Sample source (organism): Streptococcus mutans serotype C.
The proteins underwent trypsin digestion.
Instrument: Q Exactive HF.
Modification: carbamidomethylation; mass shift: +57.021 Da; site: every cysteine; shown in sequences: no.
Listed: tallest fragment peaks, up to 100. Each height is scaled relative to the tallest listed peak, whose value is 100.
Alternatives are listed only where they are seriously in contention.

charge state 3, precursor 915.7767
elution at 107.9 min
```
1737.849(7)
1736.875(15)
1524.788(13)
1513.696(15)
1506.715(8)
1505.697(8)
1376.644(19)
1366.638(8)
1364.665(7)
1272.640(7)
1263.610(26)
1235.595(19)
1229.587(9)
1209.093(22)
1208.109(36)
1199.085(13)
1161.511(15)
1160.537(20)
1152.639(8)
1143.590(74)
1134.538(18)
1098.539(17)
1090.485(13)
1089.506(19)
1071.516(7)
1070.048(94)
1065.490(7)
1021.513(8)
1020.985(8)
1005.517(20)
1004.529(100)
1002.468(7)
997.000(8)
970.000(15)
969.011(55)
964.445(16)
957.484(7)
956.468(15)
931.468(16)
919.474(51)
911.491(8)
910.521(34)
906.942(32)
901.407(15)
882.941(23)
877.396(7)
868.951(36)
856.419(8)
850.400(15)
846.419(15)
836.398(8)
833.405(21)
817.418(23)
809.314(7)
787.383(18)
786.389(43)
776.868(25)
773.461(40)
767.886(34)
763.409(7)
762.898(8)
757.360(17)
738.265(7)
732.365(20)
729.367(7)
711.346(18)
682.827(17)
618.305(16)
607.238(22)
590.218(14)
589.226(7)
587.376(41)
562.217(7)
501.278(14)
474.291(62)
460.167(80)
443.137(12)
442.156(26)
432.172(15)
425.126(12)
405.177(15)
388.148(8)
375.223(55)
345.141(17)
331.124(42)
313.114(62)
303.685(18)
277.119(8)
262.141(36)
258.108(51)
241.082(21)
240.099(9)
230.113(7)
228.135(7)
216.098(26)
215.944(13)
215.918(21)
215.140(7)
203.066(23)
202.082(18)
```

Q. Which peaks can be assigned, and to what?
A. {"203.066": "b2", "216.098": "SQ internal", "230.113": "QE-28 internal", "240.099": "QE-18 internal", "258.108": "QE internal", "262.141": "y2", "277.119": "EF internal", "313.114": "b3-18", "331.124": "b3", "345.141": "SQE internal", "375.223": "y3", "405.177": "QEF internal", "432.172": "a4", "442.156": "b4-18", "443.137": "b4-17", "460.167": "b4", "474.291": "y4", "587.376": "y5", "589.226": "b5-18", "607.238": "b5", "773.461": "y6", "809.314": "b7", "868.951": "y14^2", "910.521": "y7", "919.474": "y15^2", "969.011": "y16^2", "1004.529": "y17^2", "1070.048": "y18^2", "1143.590": "y19^2", "1152.639": "y9", "1208.109": "y20^2", "1263.610": "y21-17^2"}

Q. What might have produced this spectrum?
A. DSQEFMAVTPDRTDLEHWLVLDK, probability 0.99
Probably co-isolated: NMITGAAQMDGAILVVASTDGPMPQTR [z=3] - y4 501.278, y6 729.367, y7 786.389, y9 1002.468, y10 1089.506, y11 1160.537